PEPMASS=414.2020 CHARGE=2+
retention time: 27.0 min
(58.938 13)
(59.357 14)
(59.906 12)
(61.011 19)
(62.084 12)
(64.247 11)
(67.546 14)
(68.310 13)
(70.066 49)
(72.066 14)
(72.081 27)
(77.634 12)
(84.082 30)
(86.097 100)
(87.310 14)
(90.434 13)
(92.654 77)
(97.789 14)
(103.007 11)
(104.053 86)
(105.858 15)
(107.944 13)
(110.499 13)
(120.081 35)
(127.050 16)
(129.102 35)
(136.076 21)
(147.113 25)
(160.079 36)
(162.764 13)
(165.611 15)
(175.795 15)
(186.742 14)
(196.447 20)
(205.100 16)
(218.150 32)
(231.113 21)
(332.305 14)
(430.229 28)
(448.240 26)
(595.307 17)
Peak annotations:
imm(K-NH3)	84.08
imm(M)	104.05
imm(F)	120.08
y1-H2O	129.10
y1	147.11
a2	205.10
y2	218.15
y4-H2O	430.23
y4	448.24
y5	595.31
Best candidate: MTFTEAK (confidence 90%)
Modifications: none | Calculated monoisotopic mass: 826.3895 Da | Precursor error: -0.1 ppm | Intensity explained: 33% | Backbone bonds with an ion: 4 of 6 | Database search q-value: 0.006 | Taxon: Sparus aurata | Observed mass: 826.389 Da | Order not fixed by the main ion series: M1-T2, T4-E5

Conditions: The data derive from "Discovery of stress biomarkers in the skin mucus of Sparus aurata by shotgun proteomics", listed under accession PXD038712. The sample derives from Sparus aurata. Recorded for this sample: material: skin mucus; treatment: hypoxia. Enzyme: trypsin. The instrument in this experiment was Q Exactive.